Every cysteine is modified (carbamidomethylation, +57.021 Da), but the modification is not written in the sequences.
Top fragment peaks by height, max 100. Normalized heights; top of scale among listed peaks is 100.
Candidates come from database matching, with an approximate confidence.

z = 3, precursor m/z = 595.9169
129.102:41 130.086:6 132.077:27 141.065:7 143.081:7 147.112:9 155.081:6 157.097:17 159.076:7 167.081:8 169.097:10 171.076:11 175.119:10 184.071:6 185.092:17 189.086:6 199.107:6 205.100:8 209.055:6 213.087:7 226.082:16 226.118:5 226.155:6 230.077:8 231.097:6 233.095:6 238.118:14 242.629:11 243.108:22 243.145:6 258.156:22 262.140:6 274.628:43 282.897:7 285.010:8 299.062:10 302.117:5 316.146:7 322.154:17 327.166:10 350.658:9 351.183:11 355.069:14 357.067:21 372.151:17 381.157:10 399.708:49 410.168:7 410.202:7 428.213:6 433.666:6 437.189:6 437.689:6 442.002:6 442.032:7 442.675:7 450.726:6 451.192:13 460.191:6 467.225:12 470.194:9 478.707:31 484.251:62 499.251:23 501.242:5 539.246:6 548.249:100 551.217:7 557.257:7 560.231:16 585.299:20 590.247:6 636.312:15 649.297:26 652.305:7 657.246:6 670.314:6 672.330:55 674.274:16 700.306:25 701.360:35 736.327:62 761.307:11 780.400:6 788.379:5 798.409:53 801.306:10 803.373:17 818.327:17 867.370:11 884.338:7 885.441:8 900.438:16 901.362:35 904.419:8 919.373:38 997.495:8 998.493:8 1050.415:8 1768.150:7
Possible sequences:
#1 KNDSDNSGTMSTPEM[Oxidation]R [99%]
Formula: C67H112N22O31S2; Bond coverage: 12 of 15; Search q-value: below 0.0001; Precursor neutral mass: 1784.729 Da
Fragment annotation: 171.076 (b3-NH3++); 175.119 (y1); 226.118 (b2-NH3); 242.629 (y4-CH4SO++); 243.145 (b2); 258.156 (y2-CH4SO); 274.628 (y4++); 316.146 (y5-H2O++); 322.154 (y2); 372.151 (b7-H2O++); 381.157 (b7++); 451.192 (y3); 460.191 (b9++); 484.251 (y4-CH4SO); 548.249 (y4); 560.231 (b5); 585.299 (y5-CH4SO); 590.247 (precursor-NH3+++); 649.297 (y5); 657.246 (b6-NH3); 672.330 (y6-CH4SO); 674.274 (b6); 736.327 (y6); 761.307 (b7); 801.306 (b8-NH3); 803.373 (y7-CH4SO); 818.327 (b8); 867.370 (y7); 901.362 (b9-H2O); 904.419 (y8-CH4SO); 919.373 (b9); 1050.415 (b10)
Probable co-eluting peptide: NQPSAATETSPPSGQGQK (3+, m/z 595.62): 147.112 (y1); 243.108 (b2); 670.314 (b7); 701.360 (y7); 798.409 (y8); 885.441 (y9)

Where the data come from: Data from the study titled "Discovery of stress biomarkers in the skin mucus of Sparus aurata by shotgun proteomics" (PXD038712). Organism(s): Sparus aurata. Sample conditions: material: skin mucus; treatment: hypoxia. Digestion was done with trypsin. Mass spectrometer: Q Exactive.